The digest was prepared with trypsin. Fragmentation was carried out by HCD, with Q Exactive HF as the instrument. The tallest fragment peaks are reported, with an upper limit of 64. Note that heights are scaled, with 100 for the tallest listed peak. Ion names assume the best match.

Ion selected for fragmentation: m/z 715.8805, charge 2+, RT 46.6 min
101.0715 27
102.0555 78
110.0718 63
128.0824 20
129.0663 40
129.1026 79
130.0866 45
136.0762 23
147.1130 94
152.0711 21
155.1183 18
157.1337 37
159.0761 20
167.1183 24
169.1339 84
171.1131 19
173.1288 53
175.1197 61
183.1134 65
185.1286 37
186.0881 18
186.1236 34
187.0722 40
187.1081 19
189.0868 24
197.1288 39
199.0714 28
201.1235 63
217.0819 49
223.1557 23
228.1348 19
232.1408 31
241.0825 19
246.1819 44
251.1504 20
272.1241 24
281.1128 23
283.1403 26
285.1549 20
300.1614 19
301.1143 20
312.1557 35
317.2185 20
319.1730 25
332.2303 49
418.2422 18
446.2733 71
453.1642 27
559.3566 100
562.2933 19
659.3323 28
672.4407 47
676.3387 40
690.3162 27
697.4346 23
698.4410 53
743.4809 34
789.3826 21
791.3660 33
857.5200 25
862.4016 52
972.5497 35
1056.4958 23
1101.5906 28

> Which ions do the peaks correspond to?
147.1130 → y1 +K
332.2303 → y2 +K(cam)
446.2733 → y3 +N
559.3566 → y4 +L
672.4407 → y5 +I
743.4809 → y6 +A
857.5200 → y7 +N
972.5497 → y8 +D
1101.5906 → y9 +E
659.3323 → y11++ +SE
201.1235 → b2 +LS
129.1026 → y1-H2O
130.0866 → y1-NH3
183.1134 → b2-H2O
312.1557 → b3-H2O
173.1288 → a2
301.1143 → int. DNA
102.0555 → Imm-E

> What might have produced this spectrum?
1. LSEEDNAILNK(cam)K | 90%